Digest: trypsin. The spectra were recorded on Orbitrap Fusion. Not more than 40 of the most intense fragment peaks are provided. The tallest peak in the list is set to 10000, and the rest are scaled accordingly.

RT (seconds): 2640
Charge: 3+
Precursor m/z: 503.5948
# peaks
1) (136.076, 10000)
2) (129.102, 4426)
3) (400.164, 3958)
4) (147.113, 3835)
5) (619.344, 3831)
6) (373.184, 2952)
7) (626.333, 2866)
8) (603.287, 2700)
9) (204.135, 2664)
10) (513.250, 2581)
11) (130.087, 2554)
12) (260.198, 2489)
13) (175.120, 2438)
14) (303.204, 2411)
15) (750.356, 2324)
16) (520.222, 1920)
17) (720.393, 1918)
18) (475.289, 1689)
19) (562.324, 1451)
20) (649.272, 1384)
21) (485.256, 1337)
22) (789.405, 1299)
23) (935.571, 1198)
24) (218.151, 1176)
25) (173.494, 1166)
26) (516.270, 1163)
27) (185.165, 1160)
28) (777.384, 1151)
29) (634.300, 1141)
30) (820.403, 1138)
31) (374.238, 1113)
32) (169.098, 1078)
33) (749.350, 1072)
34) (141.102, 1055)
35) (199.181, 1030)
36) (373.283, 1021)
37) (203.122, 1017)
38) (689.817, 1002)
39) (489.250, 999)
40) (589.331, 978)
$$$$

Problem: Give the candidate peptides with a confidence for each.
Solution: FDHILYTGSTAVGK
Confidence in the match: 99%

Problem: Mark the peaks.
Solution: y1 147.113, y2 204.135, y3 303.204, y4 374.238, y5 475.289, y6 562.324, y7 619.344, y8 720.393, b3 400.164, b4 513.250, b5 626.333, b6 789.405, y1-H2O 129.102, y1-NH3 130.087, a4 485.256, imm Y 136.076